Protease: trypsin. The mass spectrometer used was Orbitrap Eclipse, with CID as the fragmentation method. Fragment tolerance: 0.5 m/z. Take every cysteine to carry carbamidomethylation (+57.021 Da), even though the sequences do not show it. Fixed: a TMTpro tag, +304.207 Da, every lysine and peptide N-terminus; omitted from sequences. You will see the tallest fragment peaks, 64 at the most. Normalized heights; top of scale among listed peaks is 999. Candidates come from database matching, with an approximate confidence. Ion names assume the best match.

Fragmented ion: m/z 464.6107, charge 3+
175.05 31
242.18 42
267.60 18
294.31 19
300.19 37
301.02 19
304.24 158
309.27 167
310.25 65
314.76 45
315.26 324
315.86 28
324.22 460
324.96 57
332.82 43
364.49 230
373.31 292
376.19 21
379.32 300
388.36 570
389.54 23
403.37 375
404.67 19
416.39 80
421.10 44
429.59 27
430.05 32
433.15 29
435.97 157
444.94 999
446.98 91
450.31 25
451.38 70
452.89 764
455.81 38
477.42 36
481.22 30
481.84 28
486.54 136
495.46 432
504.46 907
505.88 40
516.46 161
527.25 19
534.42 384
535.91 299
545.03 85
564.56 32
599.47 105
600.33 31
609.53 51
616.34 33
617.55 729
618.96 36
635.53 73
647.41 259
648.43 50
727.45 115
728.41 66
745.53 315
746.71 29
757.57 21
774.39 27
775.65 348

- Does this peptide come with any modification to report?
  None to report.

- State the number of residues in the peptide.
  10 amino acid residues.

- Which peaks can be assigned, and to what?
  304.24 y2 | 309.27 y5 2+ | 364.49 y6-H2O 2+ | 373.31 y6 2+ | 379.32 b5-H2O 2+ | 388.36 b5 2+ | 403.37 y3 | 430.05 y7 2+ | 435.97 b6-H2O 2+ | 444.94 b6 2+ | 486.54 b7-H2O 2+ or y4-H2O | 495.46 b7 2+ | 504.46 y4 | 516.46 b3-H2O | 534.42 b3 | 535.91 b8-H2O 2+ | 545.03 b8 2+ | 599.47 y5-H2O | 600.33 y5-H2O iso1 | 609.53 b9 2+ | 617.55 y5 | 647.41 b4 | 648.43 b4 iso1 | 745.53 y6 | 746.71 y6 iso1 | 775.65 b5

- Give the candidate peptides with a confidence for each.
  * AGTLQLTVER (99%)

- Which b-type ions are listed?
  b3, b4, b5, b6, b7, b8 and b9.

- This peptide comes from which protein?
  Rootletin (Crocc, Q8CJ40), residues 1693 to 1702.

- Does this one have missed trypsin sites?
  Zero missed sites.